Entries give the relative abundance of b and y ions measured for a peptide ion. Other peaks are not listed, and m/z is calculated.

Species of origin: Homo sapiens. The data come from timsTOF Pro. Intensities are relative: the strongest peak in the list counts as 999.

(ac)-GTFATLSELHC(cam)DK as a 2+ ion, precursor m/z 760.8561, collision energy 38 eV
422.170, 464 y3
520.240, 999 b5
559.229, 736 y4
672.313, 815 y5
801.356, 815 y6
888.388, 683 y7
1001.472, 377 y8
1102.520, 657 y9
1173.557, 692 y10

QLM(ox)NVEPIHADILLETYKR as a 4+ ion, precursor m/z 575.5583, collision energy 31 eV
466.277, 920 y3
503.228, 671 b4
567.325, 792 y4
575.290, 999 b10(2+)
611.346, 585 y10(2+)
679.875, 735 y11(2+)
696.367, 792 y5
736.417, 792 y12(2+)
784.943, 599 y13(2+)
809.452, 521 y6
941.476, 407 b8
1150.647, 214 y9
1221.684, 150 y10

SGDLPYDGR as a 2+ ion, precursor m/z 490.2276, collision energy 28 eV
260.088, 354 b3
347.167, 441 y3
373.172, 44 b4
510.231, 999 y4
607.283, 422 y5
720.367, 213 y6
835.394, 150 y7

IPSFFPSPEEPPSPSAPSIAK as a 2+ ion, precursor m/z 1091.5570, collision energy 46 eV
331.234, 272 y3
515.319, 494 y5
592.313, 827 b5
689.366, 394 b6
770.441, 222 y8
776.398, 999 b7
1131.536, 555 b10
1406.716, 242 y14
1509.726, 565 b14
1667.795, 737 b16

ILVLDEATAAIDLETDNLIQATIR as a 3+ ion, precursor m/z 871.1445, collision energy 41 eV
227.175, 895 b2
288.203, 669 y2
460.288, 688 y4
588.346, 763 y5
683.397, 226 b6
701.430, 792 y6
751.396, 858 y13(2+)
754.435, 999 b7
814.515, 471 y7
928.557, 754 y8
1029.539, 641 y19(2+)
1043.584, 565 y9
1144.632, 452 y10
1386.759, 377 y12
1501.786, 547 y13

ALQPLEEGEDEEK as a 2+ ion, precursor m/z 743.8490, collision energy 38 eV
276.155, 185 y2
313.187, 98 b3
405.198, 124 y3
410.240, 151 b4
520.225, 290 y4
523.324, 93 b5
649.268, 112 y5
652.366, 77 b6
706.289, 299 y6
781.409, 74 b7
835.332, 264 y7
964.374, 214 y8
967.473, 245 b9
1077.458, 258 y9
1174.511, 999 y10
1302.570, 100 y11
1415.654, 24 y12

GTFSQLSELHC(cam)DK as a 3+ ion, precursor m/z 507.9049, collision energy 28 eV
262.140, 377 y2
336.660, 319 y5(2+)
401.182, 52 y6(2+)
422.170, 218 y3
444.698, 336 y7(2+)
501.240, 186 y8(2+)
559.229, 472 y4
565.269, 227 y9(2+)
608.785, 418 y10(2+)
672.313, 565 y5
682.319, 166 y11(2+)
801.356, 333 y6
850.394, 161 b8
888.388, 999 y7
1001.472, 570 y8
1129.531, 172 y9
1216.563, 131 y10

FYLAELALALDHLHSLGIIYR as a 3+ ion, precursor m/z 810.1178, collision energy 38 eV
311.139, 627 b2
424.223, 713 b3
495.260, 749 b4
604.849, 530 y10(2+)
621.372, 432 y5
624.303, 372 b5
662.362, 518 y11(2+)
718.904, 999 y12(2+)
734.456, 317 y6
737.387, 299 b6
754.423, 55 y13(2+)
808.424, 292 b7
810.965, 603 y14(2+)
821.488, 378 y7
846.483, 487 y15(2+)
903.025, 609 y16(2+)
904.491, 341 b16(2+)
958.547, 360 y8
967.547, 566 y17(2+)
1003.065, 353 y18(2+)
1059.607, 463 y19(2+)
1323.717, 378 y11
1507.838, 396 y13

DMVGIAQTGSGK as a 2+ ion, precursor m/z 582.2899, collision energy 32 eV
247.075, 123 b2
291.166, 155 y3
346.143, 127 b3
348.188, 318 y4
403.165, 258 b4
449.235, 260 y5
516.249, 150 b5
577.294, 367 y6
587.286, 53 b6
648.331, 848 y7
761.415, 319 y8
818.437, 999 y9
917.505, 355 y10

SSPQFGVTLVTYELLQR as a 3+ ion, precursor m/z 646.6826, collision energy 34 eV
416.262, 463 y3
529.346, 474 y4
658.388, 979 y5
703.341, 711 b7
804.389, 288 b8
821.452, 587 y6
922.499, 999 y7
1021.568, 608 y8
1391.789, 278 y12